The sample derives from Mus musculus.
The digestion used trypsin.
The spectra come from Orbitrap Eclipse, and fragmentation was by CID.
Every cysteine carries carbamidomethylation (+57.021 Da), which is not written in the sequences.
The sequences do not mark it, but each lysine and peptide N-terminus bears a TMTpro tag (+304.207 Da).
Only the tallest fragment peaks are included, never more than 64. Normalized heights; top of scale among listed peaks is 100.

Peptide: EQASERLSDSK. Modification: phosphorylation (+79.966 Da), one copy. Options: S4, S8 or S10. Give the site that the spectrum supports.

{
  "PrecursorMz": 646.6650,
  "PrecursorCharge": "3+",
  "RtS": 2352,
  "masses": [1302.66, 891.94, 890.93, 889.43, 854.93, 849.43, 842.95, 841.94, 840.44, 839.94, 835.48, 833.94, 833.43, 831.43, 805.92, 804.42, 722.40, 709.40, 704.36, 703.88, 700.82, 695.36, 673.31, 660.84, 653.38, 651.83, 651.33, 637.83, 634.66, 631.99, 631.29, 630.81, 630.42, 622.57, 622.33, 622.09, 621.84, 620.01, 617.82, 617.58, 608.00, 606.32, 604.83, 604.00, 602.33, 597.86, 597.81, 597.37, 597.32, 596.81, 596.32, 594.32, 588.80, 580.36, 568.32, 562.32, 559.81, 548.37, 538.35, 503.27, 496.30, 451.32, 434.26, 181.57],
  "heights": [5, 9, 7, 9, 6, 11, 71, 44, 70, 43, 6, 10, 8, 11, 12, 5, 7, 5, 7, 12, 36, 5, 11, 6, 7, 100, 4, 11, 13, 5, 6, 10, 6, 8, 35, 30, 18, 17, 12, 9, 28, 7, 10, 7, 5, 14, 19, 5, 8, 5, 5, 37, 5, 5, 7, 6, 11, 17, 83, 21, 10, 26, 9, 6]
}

Assigned site S8: EQASERLS(ph)DSK. Fits S8, not S10: y2 at 538.35, y3 at 653.38 and b9++ at 700.82. The signal assigned to b6++ at 503.27, b7++ at 559.81 and b5 at 849.43 is compatible with S8 and not with S4.

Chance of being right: 99%
Interpreted peaks:
ion	m/z
y1	451.32
y2	538.35
y3	653.38
b1	434.26
b2	562.32
b5	849.43
b6++	503.27
b7++	559.81
b9++	700.82
y4-H3PO4	722.40
y5-H3PO4	835.48
y6-H3PO4++	496.30
y10-H3PO4++	703.88
b8-H3PO4++	594.32
b9-H3PO4	1302.66
b9-H3PO4++	651.83